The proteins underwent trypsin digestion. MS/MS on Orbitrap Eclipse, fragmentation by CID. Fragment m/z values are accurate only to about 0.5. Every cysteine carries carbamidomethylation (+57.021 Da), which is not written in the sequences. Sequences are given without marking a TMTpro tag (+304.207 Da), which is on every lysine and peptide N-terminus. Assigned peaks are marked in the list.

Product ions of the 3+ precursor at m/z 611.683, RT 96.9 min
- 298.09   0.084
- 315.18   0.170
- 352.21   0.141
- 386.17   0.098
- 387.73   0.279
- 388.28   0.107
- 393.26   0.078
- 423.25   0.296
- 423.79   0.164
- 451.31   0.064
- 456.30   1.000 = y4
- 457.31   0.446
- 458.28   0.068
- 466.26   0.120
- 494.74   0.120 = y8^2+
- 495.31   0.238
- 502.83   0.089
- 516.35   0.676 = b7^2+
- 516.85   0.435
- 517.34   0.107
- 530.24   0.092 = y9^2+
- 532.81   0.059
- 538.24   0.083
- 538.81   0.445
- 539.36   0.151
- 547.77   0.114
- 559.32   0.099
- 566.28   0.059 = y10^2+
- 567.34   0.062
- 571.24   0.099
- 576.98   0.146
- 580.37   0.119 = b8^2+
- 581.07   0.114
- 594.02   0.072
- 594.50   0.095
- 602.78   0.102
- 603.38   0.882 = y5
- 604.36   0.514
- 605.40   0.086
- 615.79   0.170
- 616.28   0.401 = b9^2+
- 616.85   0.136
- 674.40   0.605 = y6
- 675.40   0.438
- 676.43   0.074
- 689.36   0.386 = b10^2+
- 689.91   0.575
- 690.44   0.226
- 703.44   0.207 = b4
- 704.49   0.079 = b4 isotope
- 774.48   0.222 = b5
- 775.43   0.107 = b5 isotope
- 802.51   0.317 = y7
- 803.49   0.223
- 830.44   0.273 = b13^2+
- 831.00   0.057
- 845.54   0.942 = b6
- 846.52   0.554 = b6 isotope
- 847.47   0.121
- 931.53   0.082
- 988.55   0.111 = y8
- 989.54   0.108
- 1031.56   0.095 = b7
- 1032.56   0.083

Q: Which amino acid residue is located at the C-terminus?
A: Arginine [R].

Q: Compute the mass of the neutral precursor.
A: Computed: 1832.027 Da. Method: (m/z − 1.00728) × 3.

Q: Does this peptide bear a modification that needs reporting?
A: None to report.

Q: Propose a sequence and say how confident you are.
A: GELVAAWQAFPLAR 99%

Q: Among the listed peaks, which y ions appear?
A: y4, y5, y6, y7, y8, y9 and y10.

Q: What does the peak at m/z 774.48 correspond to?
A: Ion: b5. m/z: 774.48. Corresponds to the first 5 residues (GELVA), charge 1+.

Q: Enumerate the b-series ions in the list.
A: b4, b5, b6, b7, b8, b9, b10 and b13.

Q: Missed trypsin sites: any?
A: No.